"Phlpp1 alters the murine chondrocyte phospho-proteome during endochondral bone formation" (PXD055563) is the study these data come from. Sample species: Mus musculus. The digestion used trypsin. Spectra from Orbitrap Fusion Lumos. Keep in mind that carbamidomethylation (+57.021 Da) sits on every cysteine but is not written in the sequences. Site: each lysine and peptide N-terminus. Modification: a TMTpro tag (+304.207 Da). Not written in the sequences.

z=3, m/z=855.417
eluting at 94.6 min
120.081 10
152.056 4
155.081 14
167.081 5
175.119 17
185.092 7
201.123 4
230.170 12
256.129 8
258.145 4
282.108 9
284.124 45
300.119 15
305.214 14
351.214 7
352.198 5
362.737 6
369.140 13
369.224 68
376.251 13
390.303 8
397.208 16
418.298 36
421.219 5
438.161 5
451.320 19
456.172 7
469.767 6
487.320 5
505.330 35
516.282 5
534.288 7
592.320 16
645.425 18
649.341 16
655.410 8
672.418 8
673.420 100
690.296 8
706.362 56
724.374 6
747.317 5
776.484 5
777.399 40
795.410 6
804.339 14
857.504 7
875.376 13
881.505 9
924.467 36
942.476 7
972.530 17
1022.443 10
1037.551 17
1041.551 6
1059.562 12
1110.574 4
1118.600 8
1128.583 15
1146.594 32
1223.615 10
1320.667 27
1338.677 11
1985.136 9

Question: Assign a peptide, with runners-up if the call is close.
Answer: ISPAPSDSSPGELFAGGPGS[+79.9663]PPR (99%)

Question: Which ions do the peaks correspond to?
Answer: [(120.081, "F immonium"), (155.081, "internal PG"), (167.081, "internal SP-H2O"), (175.119, "y_1+"), (185.092, "internal SP"), (256.129, "internal SPA"), (282.108, "internal PSD-H2O"), (284.124, "internal PGE"), (300.119, "internal PSD"), (305.214, "tag ion"), (351.214, "y_3-H2O+"), (352.198, "y_3-NH3+"), (369.224, "y_3+"), (390.303, "a_1+"), (397.208, "internal PGEL"), (418.298, "b_1+"), (487.320, "b_2-H2O+"), (505.330, "b_2+"), (592.320, "y_6-H3PO4+"), (645.425, "a_4+"), (649.341, "y_7-H3PO4+"), (655.410, "b_4-H2O+"), (673.420, "b_4+"), (690.296, "y_6+"), (706.362, "y_8-H3PO4+"), (747.317, "y_7+"), (777.399, "y_9-H3PO4+"), (804.339, "y_8+"), (857.504, "b_6+"), (875.376, "y_9+"), (924.467, "y_10-H3PO4+"), (972.530, "b_7+"), (1022.443, "y_10+"), (1037.551, "y_11-H3PO4+"), (1041.551, "b_8-H2O+"), (1059.562, "b_8+"), (1118.600, "a_9+"), (1128.583, "b_9-H2O+"), (1146.594, "b_9+"), (1223.615, "y_13-H3PO4+"), (1320.667, "y_14-H3PO4+")]

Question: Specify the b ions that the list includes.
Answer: b1, b2, b4, b6, b7, b8 and b9.

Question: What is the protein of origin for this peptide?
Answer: PH domain leucine-rich repeat-containing protein phosphatase 1 (Phlpp1, Q8CHE4), residues 285 to 307.

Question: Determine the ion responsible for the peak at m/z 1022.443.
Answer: m/z 1022.443 is identified as y_10+, representing the last 10 residues (FAGGPGSPPR), charge 1+.